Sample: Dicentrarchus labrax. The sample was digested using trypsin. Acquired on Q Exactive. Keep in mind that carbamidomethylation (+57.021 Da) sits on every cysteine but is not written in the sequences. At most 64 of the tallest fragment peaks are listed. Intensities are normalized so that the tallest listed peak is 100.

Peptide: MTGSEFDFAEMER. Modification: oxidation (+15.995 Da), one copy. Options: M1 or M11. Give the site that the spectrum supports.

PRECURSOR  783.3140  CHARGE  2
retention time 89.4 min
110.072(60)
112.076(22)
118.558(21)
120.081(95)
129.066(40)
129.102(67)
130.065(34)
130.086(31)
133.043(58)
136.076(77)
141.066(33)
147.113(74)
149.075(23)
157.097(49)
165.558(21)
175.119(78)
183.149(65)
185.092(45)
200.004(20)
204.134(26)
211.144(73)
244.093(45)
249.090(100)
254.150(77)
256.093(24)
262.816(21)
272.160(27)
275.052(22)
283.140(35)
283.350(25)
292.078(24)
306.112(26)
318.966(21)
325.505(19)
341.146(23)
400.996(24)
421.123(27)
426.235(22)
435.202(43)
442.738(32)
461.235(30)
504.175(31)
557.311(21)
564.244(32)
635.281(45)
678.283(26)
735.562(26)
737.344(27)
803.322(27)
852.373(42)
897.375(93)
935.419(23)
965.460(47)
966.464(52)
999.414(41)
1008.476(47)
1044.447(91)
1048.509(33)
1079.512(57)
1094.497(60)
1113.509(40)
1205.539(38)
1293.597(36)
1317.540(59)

The ions b2 at 249.090, y7 at 897.375 and y8 at 1044.447 fit M1 and not M11. The site turns out to be M1: M[Oxidation]TGSEFDFAEMER.

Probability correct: 99%
Assignments: 120.081 F immonium; 175.119 y1; 185.092 b2-CH4SO; 249.090 b2; 306.112 b3; 435.202 y3; 504.175 b5-H2O; 564.244 y4; 635.281 y5; 897.375 y7; 1044.447 y8; 1317.540 y11